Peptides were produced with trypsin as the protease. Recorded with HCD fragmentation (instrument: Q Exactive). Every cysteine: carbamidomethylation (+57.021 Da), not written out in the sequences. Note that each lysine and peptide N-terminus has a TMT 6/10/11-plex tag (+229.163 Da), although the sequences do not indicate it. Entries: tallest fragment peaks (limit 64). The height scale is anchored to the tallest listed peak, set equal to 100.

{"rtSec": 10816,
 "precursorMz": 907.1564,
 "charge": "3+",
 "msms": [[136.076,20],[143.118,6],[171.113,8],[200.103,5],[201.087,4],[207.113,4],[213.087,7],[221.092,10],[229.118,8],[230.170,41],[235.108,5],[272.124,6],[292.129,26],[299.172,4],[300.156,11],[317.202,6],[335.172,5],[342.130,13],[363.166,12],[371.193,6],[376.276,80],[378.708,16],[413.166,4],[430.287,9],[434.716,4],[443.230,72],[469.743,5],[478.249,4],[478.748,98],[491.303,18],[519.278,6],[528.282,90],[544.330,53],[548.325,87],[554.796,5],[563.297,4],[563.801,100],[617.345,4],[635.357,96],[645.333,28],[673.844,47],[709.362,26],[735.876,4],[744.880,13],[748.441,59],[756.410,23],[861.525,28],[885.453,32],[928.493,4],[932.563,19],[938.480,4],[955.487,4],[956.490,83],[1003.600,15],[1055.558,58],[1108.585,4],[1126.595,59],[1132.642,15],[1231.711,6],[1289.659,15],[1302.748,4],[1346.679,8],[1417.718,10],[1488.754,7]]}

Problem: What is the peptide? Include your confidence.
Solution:
1. SINPDEAVAYGAAVQ[Deamidated]AAILSGDK (99%)

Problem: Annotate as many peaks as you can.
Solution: 136.076 -> Imm-Y, 143.118 -> int(AV-CO), 171.113 -> int(AV), 200.103 -> int(GAA), 201.087 -> int(EA), 207.113 -> int(AY-CO), 213.087 -> int(PD), 221.092 -> int(YG), 229.118 -> int(VQ[Deamidated]), 230.170 -> tag ion, 235.108 -> int(AY), 272.124 -> int(Q[Deamidated]AA), 292.129 -> int(AYG), 299.172 -> int(GAAV), 300.156 -> int(EAV), 317.202 -> b1, 342.130 -> int(PDE), 363.166 -> int(AYGA), 371.193 -> int(EAVA), 376.276 -> y1, 413.166 -> int(PDEA), 430.287 -> b2, 491.303 -> y2, 544.330 -> b3, 548.325 -> y3, 617.345 -> y4-H2O, 635.357 -> y4, 748.441 -> y5, 756.410 -> b5, 861.525 -> y6, 885.453 -> b6, 928.493 -> a7, 932.563 -> y7, 938.480 -> b7-H2O, 956.490 -> b7, 1003.600 -> y8, 1055.558 -> b8, 1108.585 -> b9-H2O, 1126.595 -> b9, 1132.642 -> y9, 1231.711 -> y10, 1289.659 -> b10, 1302.748 -> y11, 1346.679 -> b11, 1417.718 -> b12, 1488.754 -> b13

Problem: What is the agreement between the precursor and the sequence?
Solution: By calculation the m/z is 907.1567, which means an error of -0.3 ppm.